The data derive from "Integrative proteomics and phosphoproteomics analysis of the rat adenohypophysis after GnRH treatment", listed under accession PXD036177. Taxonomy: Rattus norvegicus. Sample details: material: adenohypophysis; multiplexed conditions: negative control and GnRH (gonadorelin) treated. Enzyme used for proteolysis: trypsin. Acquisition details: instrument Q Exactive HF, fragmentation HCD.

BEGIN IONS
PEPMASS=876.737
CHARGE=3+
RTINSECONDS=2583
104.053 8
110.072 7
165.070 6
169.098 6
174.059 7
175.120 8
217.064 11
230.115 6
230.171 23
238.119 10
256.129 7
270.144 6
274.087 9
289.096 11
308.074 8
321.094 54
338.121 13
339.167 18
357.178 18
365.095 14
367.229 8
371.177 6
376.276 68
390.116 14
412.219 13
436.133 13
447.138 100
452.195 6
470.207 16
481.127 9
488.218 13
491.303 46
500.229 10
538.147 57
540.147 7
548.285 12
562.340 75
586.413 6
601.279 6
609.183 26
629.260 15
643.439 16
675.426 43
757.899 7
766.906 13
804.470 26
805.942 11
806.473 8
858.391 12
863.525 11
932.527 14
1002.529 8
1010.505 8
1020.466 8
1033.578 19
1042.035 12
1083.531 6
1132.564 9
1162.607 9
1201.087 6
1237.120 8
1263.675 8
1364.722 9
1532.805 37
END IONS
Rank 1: [+42.0106]-MM[+15.9949]C[+57.0215]GAPSATMPATTETQEIADK[+229.1629] (80%); [+42.0106]-M[+15.9949]MC[+57.0215]GAPSATMPATTETQEIADK[+229.1629] (15%)
The site of the modification is ambiguous.
Protein match: Cystatin-B (Cstb, P01041); Location: 1-22; Species: Rattus norvegicus
Matched peaks, assuming the first:
104.053: immonium M
169.098: int. AP
174.059: b1+
230.115: int. TQ
230.171: intact tag
238.119: int. APS-H2O
256.129: int. APS
270.144: int. PAT
289.096: int. C[+57.0215]GA
308.074: int. M[+15.9949]C[+57.0215]
321.094: b2+
357.178: int. PSAT
365.095: int. M[+15.9949]C[+57.0215]G
376.276: y1+
436.133: int. M[+15.9949]C[+57.0215]GA
481.127: b3+
488.218: int. PSATM
491.303: y2+
538.147: b4+
562.340: y3+
609.183: b5+
675.426: y4+
757.899: y12-H2O++
766.906: y12++
804.470: y5+
932.527: y6+
1010.505: y17++
1033.578: y7+
1162.607: y8+
1263.675: y9+
1364.722: y10+
1532.805: y12+